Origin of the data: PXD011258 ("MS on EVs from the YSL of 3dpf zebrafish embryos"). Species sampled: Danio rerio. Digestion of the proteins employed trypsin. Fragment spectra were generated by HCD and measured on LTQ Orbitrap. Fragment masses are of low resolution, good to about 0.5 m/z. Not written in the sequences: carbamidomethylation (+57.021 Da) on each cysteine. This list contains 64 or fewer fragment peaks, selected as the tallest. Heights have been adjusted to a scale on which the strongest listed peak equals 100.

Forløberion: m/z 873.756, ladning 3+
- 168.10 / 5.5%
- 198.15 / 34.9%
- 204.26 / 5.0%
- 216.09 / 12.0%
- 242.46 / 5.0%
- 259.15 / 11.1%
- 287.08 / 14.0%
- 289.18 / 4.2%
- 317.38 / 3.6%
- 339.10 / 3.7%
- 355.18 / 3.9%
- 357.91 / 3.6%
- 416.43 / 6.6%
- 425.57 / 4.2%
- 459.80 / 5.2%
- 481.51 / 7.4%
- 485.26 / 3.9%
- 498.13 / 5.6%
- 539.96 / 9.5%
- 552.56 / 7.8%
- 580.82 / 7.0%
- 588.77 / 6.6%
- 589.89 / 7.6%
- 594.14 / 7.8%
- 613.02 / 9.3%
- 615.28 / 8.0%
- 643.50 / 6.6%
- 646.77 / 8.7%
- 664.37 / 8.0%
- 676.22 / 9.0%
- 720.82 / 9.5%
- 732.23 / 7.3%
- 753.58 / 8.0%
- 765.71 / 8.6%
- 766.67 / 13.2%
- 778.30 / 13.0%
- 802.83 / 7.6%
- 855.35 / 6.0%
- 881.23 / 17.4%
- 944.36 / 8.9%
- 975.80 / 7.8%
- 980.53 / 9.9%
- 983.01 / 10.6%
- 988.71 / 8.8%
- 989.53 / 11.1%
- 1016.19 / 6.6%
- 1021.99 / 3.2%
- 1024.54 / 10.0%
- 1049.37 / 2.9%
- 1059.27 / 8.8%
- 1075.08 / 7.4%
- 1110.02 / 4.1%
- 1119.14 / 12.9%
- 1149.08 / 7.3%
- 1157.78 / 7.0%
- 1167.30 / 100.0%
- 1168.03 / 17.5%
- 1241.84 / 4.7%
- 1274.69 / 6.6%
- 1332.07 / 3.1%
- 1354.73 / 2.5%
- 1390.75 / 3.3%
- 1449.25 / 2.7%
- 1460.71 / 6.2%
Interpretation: GSAAPSTASEDGGAADTGNTAGQSVALKK, 0.90
Formula: C105H175N33O45 | Monoisotopic mass: 2618.2420 Da | Protein: Large neutral amino acids transporter small subunit 2 (slc7a8a, E7EXU6) | Residues: 9-37 | Protein's organism: Danio rerio | Measured neutral mass: 2618.246 Da
Peak annotations:
- 168.10 / 5.5% none
- 198.15 / 34.9% b3-H2O
- 204.26 / 5.0% none
- 216.09 / 12.0% b3
- 242.46 / 5.0% none
- 259.15 / 11.1% a4
- 287.08 / 14.0% b4
- 289.18 / 4.2% none
- 317.38 / 3.6% none
- 339.10 / 3.7% none
- 355.18 / 3.9% none
- 357.91 / 3.6% none
- 416.43 / 6.6% none
- 425.57 / 4.2% none
- 459.80 / 5.2% none
- 481.51 / 7.4% none
- 485.26 / 3.9% none
- 498.13 / 5.6% none
- 539.96 / 9.5% none
- 552.56 / 7.8% none
- 580.82 / 7.0% none
- 588.77 / 6.6% none
- 589.89 / 7.6% none
- 594.14 / 7.8% none
- 613.02 / 9.3% none
- 615.28 / 8.0% a8
- 643.50 / 6.6% b8
- 646.77 / 8.7% none
- 664.37 / 8.0% b16-H2O²⁺
- 676.22 / 9.0% none
- 720.82 / 9.5% none
- 732.23 / 7.3% none
- 753.58 / 8.0% none
- 765.71 / 8.6% none
- 766.67 / 13.2% y16²⁺
- 778.30 / 13.0% none
- 802.83 / 7.6% none
- 855.35 / 6.0% none
- 881.23 / 17.4% y19²⁺
- 944.36 / 8.9% none
- 975.80 / 7.8% none
- 980.53 / 9.9% none
- 983.01 / 10.6% none
- 988.71 / 8.8% none
- 989.53 / 11.1% none
- 1016.19 / 6.6% none
- 1021.99 / 3.2% none
- 1024.54 / 10.0% y22²⁺
- 1049.37 / 2.9% none
- 1059.27 / 8.8% none
- 1075.08 / 7.4% y23²⁺
- 1110.02 / 4.1% none
- 1119.14 / 12.9% none
- 1149.08 / 7.3% none
- 1157.78 / 7.0% none
- 1167.30 / 100.0% y25²⁺
- 1168.03 / 17.5% none
- 1241.84 / 4.7% none
- 1274.69 / 6.6% y13
- 1332.07 / 3.1% none
- 1354.73 / 2.5% none
- 1390.75 / 3.3% none
- 1449.25 / 2.7% none
- 1460.71 / 6.2% y15